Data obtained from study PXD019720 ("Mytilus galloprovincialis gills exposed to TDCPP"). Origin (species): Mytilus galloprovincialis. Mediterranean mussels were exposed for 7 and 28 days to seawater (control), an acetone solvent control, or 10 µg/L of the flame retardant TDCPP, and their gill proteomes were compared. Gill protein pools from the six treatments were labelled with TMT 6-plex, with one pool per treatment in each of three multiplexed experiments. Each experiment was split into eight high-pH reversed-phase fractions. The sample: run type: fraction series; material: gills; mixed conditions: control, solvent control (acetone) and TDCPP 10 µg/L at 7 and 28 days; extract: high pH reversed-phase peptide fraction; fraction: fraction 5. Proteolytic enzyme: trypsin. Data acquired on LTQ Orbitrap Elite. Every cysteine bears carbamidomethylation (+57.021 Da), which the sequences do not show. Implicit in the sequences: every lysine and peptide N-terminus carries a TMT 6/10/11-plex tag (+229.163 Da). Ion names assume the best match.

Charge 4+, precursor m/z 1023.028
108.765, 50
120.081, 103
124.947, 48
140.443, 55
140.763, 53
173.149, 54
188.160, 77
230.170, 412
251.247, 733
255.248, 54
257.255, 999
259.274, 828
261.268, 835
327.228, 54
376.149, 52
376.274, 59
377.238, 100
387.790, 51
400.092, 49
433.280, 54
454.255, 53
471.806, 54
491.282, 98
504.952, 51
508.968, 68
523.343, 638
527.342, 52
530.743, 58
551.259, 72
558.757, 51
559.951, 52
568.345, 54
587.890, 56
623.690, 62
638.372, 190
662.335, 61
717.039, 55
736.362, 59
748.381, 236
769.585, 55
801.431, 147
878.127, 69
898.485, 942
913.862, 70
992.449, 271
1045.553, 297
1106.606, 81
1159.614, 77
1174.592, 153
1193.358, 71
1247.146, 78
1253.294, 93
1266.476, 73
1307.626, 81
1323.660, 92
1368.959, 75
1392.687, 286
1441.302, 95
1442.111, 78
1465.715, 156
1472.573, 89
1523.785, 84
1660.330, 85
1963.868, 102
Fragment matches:
376.274: y1 +K
523.343: y2 +F
638.372: y3 +D
801.431: y4 +Y
898.485: y5 +P
1045.553: y6 +F
1174.592: y7 +E
377.238: b1 +F
491.282: b2 +N
748.381: b5 +AAD
992.449: b7 +ED
376.149: PYD internal
120.081: imm(F)
230.170: whole tag
Peptide candidates:
1. FNAADEDKDGALNEKEYVAFEFPYDFK: strong
Mods: only the fixed ones
Elemental formula: C178[13C]16H282N36[15N]4O56
Intensity explained: 35%
Cleavages seen: 11 of 26
Source protein: Reticulocalbin-3 (MGAL_10B027368, A0A8B6F3F2)
Location: 175-201